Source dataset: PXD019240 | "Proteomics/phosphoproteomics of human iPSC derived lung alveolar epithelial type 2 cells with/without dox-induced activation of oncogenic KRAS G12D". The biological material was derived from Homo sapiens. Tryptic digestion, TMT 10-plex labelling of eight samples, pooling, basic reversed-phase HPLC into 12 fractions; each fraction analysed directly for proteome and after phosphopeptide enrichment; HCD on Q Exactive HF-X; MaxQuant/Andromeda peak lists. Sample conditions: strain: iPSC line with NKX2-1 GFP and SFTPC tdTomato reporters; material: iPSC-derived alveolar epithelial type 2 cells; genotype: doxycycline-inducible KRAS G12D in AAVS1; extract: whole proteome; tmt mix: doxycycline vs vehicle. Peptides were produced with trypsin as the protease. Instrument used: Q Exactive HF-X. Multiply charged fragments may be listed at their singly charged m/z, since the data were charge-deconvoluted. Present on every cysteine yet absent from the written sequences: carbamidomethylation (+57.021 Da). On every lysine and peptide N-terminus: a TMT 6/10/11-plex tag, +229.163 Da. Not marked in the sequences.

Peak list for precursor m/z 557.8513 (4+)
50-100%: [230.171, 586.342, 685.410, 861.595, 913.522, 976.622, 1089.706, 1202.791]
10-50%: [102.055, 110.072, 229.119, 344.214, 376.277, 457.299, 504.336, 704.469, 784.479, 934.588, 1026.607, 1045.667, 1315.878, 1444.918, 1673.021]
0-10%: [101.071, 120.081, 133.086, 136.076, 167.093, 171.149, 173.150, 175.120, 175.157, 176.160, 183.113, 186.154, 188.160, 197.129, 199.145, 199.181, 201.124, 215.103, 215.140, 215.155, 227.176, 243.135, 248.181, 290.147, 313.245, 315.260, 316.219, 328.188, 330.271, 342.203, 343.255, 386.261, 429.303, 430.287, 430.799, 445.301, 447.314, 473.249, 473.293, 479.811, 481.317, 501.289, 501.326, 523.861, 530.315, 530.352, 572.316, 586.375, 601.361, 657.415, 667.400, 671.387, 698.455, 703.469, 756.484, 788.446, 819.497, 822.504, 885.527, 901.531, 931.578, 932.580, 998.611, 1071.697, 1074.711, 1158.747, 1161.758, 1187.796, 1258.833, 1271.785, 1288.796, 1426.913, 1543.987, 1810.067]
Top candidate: NIEVVELLLDKGAK [0.99]
Elemental formula: C93[13C]12H181N20[15N]3O28 | Precursor mass error: +0.0 ppm | Taxon: Homo sapiens
Identified fragments:
ion	m/z
b4	685.410
y6	1089.706
b3	586.342
y5	976.622
y4	861.595
y7	1202.791
b6	913.522
cleaved tag	230.171
b5	784.479
y3	504.336
y8	1315.878
b2	457.299
y9	1444.918
y1	376.277
immonium E	102.055
b1	344.214
internal-EV	229.119
b7	1026.607
y13-NH3++	934.588
a2	429.303
y2	447.314
internal-LL-CO	199.181
a4	657.415
internal-IE-CO	215.140
internal-DK	473.293
internal-IE	243.135
y9-H2O	1426.913
a6	885.527
y10	1543.987
internal-EV-CO	201.124
internal-LL	227.176
a5	756.484
internal-LDK	586.375
internal-IEV	342.203
internal-VV	199.145
internal-EVV	328.188
y6-H2O	1071.697
internal-DKG	530.315
internal-VV-CO	171.149
y5-H2O++	479.811
y2-NH3	430.287
internal-DK-CO	445.301
a1	316.219
b4-H2O	667.400
a7	998.611